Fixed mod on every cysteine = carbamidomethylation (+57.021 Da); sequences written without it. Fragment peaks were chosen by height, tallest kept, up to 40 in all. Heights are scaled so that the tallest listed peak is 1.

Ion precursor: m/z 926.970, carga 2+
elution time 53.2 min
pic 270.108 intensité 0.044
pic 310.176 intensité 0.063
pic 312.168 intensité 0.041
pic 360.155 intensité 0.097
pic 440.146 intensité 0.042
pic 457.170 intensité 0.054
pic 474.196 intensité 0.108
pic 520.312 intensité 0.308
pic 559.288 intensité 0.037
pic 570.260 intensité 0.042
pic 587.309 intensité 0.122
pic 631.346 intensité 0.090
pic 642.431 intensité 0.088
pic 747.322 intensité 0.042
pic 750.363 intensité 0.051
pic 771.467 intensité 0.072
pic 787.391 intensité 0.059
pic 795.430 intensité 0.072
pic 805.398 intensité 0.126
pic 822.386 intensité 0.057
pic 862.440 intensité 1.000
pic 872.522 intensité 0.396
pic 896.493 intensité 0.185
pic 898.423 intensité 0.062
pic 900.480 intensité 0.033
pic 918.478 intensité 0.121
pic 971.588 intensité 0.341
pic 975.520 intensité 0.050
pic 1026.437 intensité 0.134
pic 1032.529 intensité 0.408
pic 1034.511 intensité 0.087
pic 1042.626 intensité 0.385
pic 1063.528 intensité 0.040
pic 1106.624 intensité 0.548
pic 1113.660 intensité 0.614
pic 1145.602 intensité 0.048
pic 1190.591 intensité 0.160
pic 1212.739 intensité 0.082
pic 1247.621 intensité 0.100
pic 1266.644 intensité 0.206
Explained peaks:
310.176: y_2 +YK
520.312: y_4 +PI
795.430: y_6 +FQ
896.493: y_7 +T
1106.624: y_9 +PI
1266.644: y_10 +C
474.196: b_4
747.322: b_6 +LC
631.346: y_5-NH3
457.170: b_4-NH3
570.260: b_5-NH3
360.155: int(PFD)
Proposed peptides:
1. NPFDLCPITFQPIYK (almost certain)
Modified residues: only the fixed ones; Monoisotopic mass: 1851.9229 Da; From protein: Coatomer alpha subunit C-terminal domain-containing protein (PPAR00522_LOCUS9745, A0A7S0UZ70); Location: 240-254; Measured neutral mass: 1851.925 Da

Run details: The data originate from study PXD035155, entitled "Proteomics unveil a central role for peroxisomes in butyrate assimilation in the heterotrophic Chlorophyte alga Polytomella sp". Species: Polytomella sp. SAG 198.80. The study asks which metabolic pathways let the non-photosynthetic green alga Polytomella sp. assimilate butyrate, a volatile fatty acid found in dark fermentation effluents. Cells were grown on acetate or butyrate at 1 gC/L, sampled in exponential phase and compared by label-free quantitative proteomics, with three biological replicates per carbon source. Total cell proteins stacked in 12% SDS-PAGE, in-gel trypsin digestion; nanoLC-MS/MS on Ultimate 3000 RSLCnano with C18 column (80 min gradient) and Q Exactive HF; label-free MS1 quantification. Sample details: strain: SAG 198.80; material: cells; medium: HBP medium with butyrate (1 gC/L); time: exponential growth phase. Enzyme: trypsin. Acquisition instrument: Q Exactive HF.